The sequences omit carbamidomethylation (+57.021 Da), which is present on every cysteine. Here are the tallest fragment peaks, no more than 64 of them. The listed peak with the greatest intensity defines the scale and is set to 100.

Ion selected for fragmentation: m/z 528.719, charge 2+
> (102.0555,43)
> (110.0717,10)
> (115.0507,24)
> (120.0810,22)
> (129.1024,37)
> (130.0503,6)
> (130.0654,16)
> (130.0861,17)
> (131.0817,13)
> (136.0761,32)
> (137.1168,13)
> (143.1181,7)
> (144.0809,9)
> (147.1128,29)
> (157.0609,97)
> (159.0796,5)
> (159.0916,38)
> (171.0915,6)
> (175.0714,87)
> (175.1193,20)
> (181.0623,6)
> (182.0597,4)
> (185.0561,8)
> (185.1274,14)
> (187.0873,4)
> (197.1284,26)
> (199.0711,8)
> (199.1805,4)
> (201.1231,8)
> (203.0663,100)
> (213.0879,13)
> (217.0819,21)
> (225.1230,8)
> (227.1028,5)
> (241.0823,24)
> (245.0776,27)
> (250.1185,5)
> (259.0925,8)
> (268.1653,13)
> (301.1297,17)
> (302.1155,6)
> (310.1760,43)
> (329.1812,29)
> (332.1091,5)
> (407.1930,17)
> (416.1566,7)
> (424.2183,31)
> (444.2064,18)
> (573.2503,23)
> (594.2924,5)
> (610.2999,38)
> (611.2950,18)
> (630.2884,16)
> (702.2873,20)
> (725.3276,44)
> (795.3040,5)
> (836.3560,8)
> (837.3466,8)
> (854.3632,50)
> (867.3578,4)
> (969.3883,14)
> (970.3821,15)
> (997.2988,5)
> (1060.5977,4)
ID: SDEDWNYK, 99%
Mods: none | Intensity explained: 56% | Backbone bonds with an ion: 7 of 7 | Protein: Fibrinogen alpha chain (FGA, P02671) | Organism: Homo sapiens
Labelled peaks:
- immonium E, 102.0555
- y1-18, 129.1024
- y1-17, 130.0861
- immonium Y, 136.0761
- y1, 147.1128
- immonium W, 159.0916
- a2, 175.0714
- b2-18, 185.0561
- b2, 203.0663
- internal DE-28, 217.0819
- internal DE, 245.0776
- internal WN, 301.1297
- internal DW, 302.1155
- y2, 310.1760
- b3, 332.1091
- y3-17, 407.1930
- internal DWN, 416.1566
- y3, 424.2183
- y4, 610.2999
- y5, 725.3276
- y6-18, 836.3560
- y6-17, 837.3466
- y6, 854.3632
- y7, 969.3883

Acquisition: Taxon: Homo sapiens. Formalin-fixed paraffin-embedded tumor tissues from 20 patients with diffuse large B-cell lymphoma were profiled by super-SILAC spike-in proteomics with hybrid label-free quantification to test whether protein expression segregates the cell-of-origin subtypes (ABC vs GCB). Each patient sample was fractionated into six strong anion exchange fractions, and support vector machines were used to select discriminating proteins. Conditions of this sample: material: formalin-fixed paraffin-embedded tumor tissue; clinical group: diffuse large B-cell lymphoma; mixed: patient tumor and super-SILAC cell line standard; extract: tryptic peptides, strong anion exchange fractionation. Peptide fragmentation: HCD.